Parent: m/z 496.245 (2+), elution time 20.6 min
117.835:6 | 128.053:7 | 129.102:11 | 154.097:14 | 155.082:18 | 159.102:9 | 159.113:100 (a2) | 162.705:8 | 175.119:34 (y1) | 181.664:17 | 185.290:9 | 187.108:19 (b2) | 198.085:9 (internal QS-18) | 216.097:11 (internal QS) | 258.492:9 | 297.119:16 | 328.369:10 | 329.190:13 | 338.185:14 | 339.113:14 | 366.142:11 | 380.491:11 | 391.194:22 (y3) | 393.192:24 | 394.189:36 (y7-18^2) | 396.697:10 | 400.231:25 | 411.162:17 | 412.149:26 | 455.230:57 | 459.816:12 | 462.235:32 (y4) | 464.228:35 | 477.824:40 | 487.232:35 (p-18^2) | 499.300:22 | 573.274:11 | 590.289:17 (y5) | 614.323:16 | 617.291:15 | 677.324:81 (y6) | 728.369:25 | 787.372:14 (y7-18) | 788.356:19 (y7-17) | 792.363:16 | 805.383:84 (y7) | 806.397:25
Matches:
* SVQSQATDR (confident)
Modifications: none; Molecular formula: C38H66N14O17; Explained intensity: 47%; Bond coverage: 6 of 8; Observed mass: 990.475 Da; Order taken from the database: S1-V2, T7-D8

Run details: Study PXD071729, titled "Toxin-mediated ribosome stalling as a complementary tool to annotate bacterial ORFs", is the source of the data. This one is from Mycobacterium tuberculosis H37Rv. The proteins had been digested by trypsin. Instrument: Orbitrap Eclipse.